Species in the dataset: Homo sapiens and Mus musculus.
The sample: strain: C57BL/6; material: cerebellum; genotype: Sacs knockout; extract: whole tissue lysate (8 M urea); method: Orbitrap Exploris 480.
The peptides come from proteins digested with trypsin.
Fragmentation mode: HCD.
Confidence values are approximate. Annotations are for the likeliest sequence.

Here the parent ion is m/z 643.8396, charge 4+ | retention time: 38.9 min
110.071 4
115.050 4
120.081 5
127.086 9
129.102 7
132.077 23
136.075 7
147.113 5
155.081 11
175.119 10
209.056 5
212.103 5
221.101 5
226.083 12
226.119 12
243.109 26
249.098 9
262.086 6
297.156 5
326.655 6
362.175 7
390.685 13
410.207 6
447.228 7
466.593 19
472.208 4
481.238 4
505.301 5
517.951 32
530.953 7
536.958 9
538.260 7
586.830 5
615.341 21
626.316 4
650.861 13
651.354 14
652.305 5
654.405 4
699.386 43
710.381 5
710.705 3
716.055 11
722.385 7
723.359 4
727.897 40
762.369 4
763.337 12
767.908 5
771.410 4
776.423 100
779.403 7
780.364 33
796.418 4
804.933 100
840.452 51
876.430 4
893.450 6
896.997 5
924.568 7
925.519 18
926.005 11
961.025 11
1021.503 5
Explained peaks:
| m/z | ion |
|---|---|
| 804.93 | y17++ |
| 776.42 | y16++ |
| 840.45 | y18++ |
| 699.39 | y14++ |
| 727.90 | y15++ |
| 780.36 | b8 |
| 517.95 | y16+++ |
| 243.11 | b2 |
| 615.34 | y12++ |
| 466.59 | y14+++ |
| 650.86 | y13++ |
| 226.08 | b2-NH3 |
| 763.34 | b8-NH3 |
| 226.12 | internal-QP |
| 716.06 | y23+++ |
| 155.08 | internal-GP |
| 961.03 | y21++ |
| 175.12 | y1 |
| 127.09 | internal-GP-CO |
| 536.96 | y17+++ |
| 136.08 | immonium Y |
| 538.26 | internal-PSPQAG |
| 893.45 | b9 |
| 652.31 | b6 |
| 505.30 | y10++ |
| 1021.50 | b11 |
| 297.16 | internal-PQA |
| 212.10 | internal-GPG |
| 586.83 | y11++ |
| 897.00 | y19++ |
| 767.91 | y16-NH3++ |
| 796.42 | y17-NH3++ |
| 481.24 | internal-PSPQA |
Sequence: NQPSPQAGLAGPGPAGYGAARPTIPAR (99%)
Mass error: -0.5 ppm; Intensity explained: 75%; Bond coverage: 14 of 26; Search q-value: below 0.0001; Order taken from the database: N1-Q2, P3-S4, P5-Q6, A7-G8, G18-A26